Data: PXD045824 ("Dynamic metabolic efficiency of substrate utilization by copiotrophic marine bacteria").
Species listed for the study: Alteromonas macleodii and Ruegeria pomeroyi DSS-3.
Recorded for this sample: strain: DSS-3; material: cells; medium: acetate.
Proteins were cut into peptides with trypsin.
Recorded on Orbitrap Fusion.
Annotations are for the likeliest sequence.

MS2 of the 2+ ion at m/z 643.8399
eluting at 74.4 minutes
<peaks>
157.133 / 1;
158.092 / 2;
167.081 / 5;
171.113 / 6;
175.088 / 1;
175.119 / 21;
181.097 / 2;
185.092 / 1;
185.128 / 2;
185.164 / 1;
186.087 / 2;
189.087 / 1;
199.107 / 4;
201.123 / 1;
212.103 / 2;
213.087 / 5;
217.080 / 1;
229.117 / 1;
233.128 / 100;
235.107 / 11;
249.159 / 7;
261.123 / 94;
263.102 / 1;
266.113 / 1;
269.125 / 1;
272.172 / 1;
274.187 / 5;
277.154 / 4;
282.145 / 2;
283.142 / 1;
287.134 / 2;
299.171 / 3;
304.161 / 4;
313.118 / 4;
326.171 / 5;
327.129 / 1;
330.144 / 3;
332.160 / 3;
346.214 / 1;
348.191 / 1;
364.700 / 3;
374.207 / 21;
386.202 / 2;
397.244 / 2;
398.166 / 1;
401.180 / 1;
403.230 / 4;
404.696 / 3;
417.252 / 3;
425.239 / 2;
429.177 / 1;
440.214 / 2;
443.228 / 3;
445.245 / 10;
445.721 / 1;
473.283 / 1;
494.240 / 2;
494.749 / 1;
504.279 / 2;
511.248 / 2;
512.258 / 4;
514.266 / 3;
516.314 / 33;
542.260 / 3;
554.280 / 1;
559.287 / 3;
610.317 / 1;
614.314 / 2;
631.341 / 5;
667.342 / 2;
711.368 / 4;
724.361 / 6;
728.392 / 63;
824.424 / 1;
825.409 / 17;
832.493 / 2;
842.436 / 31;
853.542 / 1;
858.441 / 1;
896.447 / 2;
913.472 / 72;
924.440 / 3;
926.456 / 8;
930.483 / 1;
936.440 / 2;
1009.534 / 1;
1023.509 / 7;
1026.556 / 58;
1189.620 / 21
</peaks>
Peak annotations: {"y1": 175.119, "y2": 304.161, "y3": 403.230, "y4": 516.314, "y5": 631.341, "y6": 728.392, "y6(2+)": 364.700, "y7": 842.436, "y8": 913.472, "y9": 1026.556, "y10": 1189.620, "b2": 261.123, "b3": 374.207, "b4": 445.245, "b5": 559.287, "y1-NH3": 158.092, "y2-NH3": 287.134, "y3-NH3": 386.202, "y5-NH3": 614.314, "y6-NH3": 711.368, "y7-H2O": 824.424, "y7-NH3": 825.409, "y8-NH3": 896.447, "y9-NH3": 1009.534, "b5-NH3": 542.260, "a2": 233.128, "a3": 346.214, "a4": 417.252, "internal-IA-CO": 157.133, "internal-PD-CO": 185.092, "internal-IA": 185.128, "internal-AN": 186.087, "internal-DL-CO": 201.123, "internal-NP": 212.103, "internal-PD": 213.087, "internal-DL": 229.117, "internal-YI-CO": 249.159, "internal-YI": 277.154, "internal-ANP": 283.142, "internal-IAN": 299.171, "internal-PDL": 326.171, "internal-NPD": 327.129, "internal-YIA": 348.191, "internal-ANPD": 398.166, "internal-PDLV": 425.239, "internal-NPDL": 440.214, "internal-PDLVE": 554.280}
Peptide: PYIANPDLVER (prob. 99%)
Modifications: none | Calculated monoisotopic mass: 1285.6667 Da | Precursor error: -1.1 ppm | Backbone bonds with an ion: 10 of 10 | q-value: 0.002 | Source protein: NADH-dependent flavin oxidoreductase, Oye family (SPO2615, Q5LQ81) | Residues: 316-326 | Order not shown by the fragments: none